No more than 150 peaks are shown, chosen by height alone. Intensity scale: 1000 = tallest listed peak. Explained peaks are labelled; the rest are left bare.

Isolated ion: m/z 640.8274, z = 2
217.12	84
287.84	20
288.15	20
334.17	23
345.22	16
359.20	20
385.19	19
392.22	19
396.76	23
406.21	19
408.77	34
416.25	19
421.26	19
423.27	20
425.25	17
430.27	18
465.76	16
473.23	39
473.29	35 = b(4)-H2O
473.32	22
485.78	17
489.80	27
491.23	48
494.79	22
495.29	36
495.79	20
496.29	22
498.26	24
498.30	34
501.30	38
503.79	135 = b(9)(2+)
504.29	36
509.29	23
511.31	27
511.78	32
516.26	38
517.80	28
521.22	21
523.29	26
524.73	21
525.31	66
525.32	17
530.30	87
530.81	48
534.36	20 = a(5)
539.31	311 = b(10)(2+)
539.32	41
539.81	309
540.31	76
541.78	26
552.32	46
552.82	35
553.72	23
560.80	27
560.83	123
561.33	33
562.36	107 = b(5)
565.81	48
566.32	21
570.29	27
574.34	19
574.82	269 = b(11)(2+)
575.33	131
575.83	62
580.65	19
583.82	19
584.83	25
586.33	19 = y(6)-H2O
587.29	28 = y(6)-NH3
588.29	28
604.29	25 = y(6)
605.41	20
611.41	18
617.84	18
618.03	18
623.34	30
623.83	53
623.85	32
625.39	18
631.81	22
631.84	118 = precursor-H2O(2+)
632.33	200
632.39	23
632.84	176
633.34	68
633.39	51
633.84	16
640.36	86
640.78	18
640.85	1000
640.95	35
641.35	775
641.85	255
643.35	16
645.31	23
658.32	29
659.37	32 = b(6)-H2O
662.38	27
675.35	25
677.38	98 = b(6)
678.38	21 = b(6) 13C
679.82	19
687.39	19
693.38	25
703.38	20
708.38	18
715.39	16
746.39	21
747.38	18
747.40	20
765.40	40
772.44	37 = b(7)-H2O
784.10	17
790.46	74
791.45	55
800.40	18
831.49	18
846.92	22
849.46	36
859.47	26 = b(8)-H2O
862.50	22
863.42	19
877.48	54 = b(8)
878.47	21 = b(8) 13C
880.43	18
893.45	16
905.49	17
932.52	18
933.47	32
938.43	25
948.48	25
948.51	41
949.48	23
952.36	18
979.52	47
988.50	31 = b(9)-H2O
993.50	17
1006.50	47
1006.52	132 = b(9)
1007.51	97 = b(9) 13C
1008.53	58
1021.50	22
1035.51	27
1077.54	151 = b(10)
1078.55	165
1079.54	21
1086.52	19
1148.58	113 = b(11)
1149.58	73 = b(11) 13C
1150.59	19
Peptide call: KSKFADLSEAAN
Certainty: 99%
Matched intensity: 23%
Protein match: Vimentin (VIM, P08670)
Location: 292-303
Precursor neutral mass: 1279.640 Da
Order not shown by the fragments: K1-A5, L7-S8

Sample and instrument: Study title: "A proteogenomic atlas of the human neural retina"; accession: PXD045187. Sampled organism(s): Homo sapiens. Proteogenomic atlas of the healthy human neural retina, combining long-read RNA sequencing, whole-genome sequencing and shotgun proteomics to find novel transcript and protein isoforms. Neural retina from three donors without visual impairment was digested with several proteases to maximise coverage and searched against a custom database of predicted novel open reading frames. The sample: material: neural retina; clinical group: healthy (no visual impairment). For digestion, chymotrypsin was used. Which instrument? timsTOF Pro 2. MS2 resolution: low (0.5 m/z tolerance).